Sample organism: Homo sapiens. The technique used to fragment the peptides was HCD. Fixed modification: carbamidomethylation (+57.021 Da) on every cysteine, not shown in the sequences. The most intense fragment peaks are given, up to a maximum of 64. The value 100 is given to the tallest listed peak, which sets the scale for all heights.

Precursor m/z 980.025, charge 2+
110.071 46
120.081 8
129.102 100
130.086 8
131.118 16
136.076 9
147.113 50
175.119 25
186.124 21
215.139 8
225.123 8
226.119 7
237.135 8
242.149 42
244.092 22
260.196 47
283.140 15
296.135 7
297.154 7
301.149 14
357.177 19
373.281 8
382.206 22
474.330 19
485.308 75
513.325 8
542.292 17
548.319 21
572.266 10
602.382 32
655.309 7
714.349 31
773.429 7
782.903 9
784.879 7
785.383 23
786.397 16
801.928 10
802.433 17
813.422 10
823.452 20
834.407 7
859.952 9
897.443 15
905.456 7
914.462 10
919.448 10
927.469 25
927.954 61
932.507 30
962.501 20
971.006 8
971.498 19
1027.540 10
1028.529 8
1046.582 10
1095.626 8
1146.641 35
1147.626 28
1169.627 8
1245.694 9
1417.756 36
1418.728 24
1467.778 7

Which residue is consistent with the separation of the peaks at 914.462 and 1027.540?
It works out to 113.078, which fits leucine or isoleucine (L/I) (residue mass 113.084).

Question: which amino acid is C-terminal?
Lysine, written K.

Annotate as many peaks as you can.
129.102 -> y(1)-H2O, 147.113 -> y(1), 260.196 -> y(2), 242.149 -> b(2), 1417.756 -> y(14), 1146.641 -> y(11), 602.382 -> y(6), 714.349 -> b(7), 932.507 -> y(9), 785.383 -> b(16)-NH3²⁺, 244.092 -> int(QD), 186.124 -> int(GK), 971.498 -> p-NH3²⁺, 357.177 -> b(3), 474.330 -> y(4), 542.292 -> b(5), 802.433 -> y(16)²⁺+i, 897.443 -> b(9)-NH3, 301.149 -> int(DGK), 1027.540 -> b(10), 914.462 -> b(9), 813.422 -> b(8), 801.928 -> y(16)²⁺, 1245.694 -> y(12), 225.123 -> b(2)-NH3, 215.139 -> int(TI), 373.281 -> y(3), 971.006 -> p-H2O²⁺, 130.086 -> y(1)-NH3, 773.429 -> y(15)²⁺, 784.879 -> b(16)-H2O²⁺

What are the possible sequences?
IQDGKGDVTITNDGATILK (99%)

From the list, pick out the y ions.
y1, y2, y3, y4, y6, y9, y11, y12, y14, y15 and y16.

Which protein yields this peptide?
T-complex protein 1 subunit delta (CCT4, P50991), residues 61 to 79.

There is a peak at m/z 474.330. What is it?
Ion: y(4). m/z: 474.330. Corresponds to the last 4 residues (TILK), charge 1+.

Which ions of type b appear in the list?
b2, b3, b5, b7, b8, b9 and b10.